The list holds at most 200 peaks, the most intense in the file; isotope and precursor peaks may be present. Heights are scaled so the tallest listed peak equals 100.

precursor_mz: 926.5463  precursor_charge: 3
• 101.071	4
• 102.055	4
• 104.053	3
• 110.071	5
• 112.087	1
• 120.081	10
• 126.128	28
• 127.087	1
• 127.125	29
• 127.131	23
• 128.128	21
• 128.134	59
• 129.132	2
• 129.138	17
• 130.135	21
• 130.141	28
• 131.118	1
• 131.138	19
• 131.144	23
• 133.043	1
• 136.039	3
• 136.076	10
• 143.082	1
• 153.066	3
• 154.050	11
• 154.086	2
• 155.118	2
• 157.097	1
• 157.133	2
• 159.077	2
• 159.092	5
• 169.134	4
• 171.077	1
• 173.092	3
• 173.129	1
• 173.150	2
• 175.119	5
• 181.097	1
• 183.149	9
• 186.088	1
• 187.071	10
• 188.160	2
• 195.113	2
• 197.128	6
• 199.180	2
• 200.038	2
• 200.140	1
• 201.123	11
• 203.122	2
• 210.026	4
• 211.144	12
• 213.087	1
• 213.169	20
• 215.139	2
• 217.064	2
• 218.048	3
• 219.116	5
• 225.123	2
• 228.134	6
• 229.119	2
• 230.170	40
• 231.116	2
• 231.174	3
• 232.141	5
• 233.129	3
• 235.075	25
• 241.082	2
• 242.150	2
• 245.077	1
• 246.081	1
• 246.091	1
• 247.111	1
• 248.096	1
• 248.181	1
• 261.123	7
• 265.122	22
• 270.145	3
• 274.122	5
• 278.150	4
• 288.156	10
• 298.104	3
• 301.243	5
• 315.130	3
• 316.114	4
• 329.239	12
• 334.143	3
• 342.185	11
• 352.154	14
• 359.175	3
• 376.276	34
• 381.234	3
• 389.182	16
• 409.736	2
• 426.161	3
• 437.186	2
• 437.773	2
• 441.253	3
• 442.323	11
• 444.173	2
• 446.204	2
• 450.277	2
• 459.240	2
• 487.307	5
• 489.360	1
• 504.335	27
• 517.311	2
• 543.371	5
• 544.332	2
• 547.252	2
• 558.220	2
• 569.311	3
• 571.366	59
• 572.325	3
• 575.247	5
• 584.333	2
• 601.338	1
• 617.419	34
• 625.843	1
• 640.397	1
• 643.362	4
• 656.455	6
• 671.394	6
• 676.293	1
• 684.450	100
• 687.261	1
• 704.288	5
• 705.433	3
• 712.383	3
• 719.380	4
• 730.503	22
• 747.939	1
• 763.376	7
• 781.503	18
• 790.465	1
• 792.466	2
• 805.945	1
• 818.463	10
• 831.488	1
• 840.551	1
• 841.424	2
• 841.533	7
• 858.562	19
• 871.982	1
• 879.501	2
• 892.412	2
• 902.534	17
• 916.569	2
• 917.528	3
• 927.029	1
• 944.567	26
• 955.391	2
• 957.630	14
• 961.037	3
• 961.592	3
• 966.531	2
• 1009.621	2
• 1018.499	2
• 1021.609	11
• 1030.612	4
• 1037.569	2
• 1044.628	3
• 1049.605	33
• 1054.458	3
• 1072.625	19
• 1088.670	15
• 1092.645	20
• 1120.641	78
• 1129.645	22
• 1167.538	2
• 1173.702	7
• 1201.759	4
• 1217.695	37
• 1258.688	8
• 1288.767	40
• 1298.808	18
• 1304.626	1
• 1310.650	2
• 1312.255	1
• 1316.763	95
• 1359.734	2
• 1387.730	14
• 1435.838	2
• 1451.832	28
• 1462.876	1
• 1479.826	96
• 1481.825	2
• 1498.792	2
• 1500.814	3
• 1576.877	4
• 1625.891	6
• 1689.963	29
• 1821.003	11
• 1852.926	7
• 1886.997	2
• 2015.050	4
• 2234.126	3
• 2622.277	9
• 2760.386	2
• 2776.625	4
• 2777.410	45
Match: [TMT6plex]-EGK[TMT6plex]EFAPVYPIMVQLLQK[TMT6plex], probability 0.99
Modifications: a TMT 6/10/11-plex tag on the N-terminus, a TMT 6/10/11-plex tag on K3 and a TMT 6/10/11-plex tag on K18; Error: +0.0 ppm; Explained intensity: 58%; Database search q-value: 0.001; Protein match: Conserved oligomeric Golgi complex subunit 5 (COG5, Q9UP83); Location: 837-854; Order not fixed by the main ion series: E1-E4
Interpreted peaks: 376.28 is y1+, 504.34 is y2+, 617.42 is y3+, 730.50 is y4+, 858.56 is y5+, 957.63 is y6+, 1088.67 is y7+, 1201.76 is y8+, 1298.81 is y9+, 902.53 is b4+, 1049.61 is b5+, 1120.64 is b6+, 1217.70 is b7+, 1316.76 is b8+, 1479.83 is b9+, 1576.88 is b10+, 1689.96 is b11+, 1821.00 is b12+, 487.31 is y2-NH3+, 841.53 is y5-NH3+, 1021.61 is a5+, 1092.65 is a6+, 1288.77 is a8+, 1451.83 is a9+, 169.13 is PV-CO internal, 183.15 is PI-CO internal, 197.13 is PV internal, 200.14 is VQ-CO internal, 203.12 is MV-CO internal, 211.14 is PI internal, 228.13 is VQ internal, 231.12 is MV internal, 233.13 is YP-CO internal, 242.15 is QL internal, 261.12 is YP internal, 342.19 is PIM internal, 359.18 is MVQ internal, 441.25 is PIMV internal, 544.33 is GK[TMT6plex]E internal, 569.31 is PIMVQ internal, 101.07 is imm. Q, 102.06 is imm. E, 104.05 is imm. M, 120.08 is imm. F, 136.08 is imm. Y, 230.17 is cleaved tag, 126.13 is reporter ion, 127.13 is reporter ion, 127.13 is reporter ion, 128.13 is reporter ion, 128.13 is reporter ion, 129.13 is reporter ion, 129.14 is reporter ion, 130.14 is reporter ion, 130.14 is reporter ion, 131.14 is reporter ion, 131.14 is reporter ion, 231.17 is cleaved tag isotope

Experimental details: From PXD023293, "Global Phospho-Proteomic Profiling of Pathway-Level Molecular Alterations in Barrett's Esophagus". The analysed material came from Homo sapiens. Sample conditions: material: esophageal biopsy; multiplexed: Barrett's esophagus, paired adjacent normal and non-Barrett's control biopsies. Protease: trypsin. MS used: Q Exactive HF-X. The peak lists were processed by MaxQuant, which moves fragments of known charge to their 1+ m/z.